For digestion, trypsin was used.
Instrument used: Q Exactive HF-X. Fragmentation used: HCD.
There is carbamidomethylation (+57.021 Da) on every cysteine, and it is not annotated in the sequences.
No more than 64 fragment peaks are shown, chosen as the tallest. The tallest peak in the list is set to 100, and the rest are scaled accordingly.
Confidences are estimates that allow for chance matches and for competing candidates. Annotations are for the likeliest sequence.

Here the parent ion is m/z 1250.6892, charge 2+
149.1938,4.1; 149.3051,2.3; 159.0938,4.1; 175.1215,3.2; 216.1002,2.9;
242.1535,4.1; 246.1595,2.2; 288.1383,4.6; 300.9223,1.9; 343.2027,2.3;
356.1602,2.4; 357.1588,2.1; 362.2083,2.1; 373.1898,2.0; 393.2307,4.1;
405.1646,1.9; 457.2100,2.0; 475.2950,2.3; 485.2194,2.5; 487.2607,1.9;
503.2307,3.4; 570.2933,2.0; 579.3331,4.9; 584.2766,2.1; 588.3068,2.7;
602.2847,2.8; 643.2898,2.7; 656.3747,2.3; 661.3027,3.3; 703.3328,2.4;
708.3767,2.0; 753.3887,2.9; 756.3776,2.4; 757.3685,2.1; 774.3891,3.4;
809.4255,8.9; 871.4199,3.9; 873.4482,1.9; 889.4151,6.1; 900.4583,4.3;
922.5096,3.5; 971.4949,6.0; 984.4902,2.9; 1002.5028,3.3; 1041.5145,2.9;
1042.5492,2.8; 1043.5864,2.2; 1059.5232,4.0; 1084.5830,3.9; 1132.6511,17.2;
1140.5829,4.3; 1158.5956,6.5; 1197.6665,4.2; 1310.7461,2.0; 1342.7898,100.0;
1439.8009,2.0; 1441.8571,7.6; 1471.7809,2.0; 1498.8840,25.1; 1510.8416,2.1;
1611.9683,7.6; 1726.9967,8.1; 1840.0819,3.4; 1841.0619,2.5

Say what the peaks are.
159.0938 imm(W); 175.1215 y1; 216.1002 int(SQ); 246.1595 y2; 288.1383 b2; 357.1588 b3-H2O; 393.2307 y3; 485.2194 b4-H2O; 503.2307 b4; 579.3331 y5; 643.2898 b6-H2O; 661.3027 b6; 708.3767 y6; 756.3776 b7-H2O; 757.3685 b7-NH3; 774.3891 b7; 809.4255 y7; 889.4151 b8; 922.5096 y8; 984.4902 b9-H2O; 1002.5028 b9; 1041.5145 b10-H2O; 1059.5232 b10; 1132.6511 y10; 1140.5829 b11-H2O; 1158.5956 b11; 1342.7898 y12; 1441.8571 y13; 1498.8840 y14; 1611.9683 y15; 1726.9967 y16; 1840.0819 y17

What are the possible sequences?
WTSQSALDLGVPLPLITESVFAR (98%)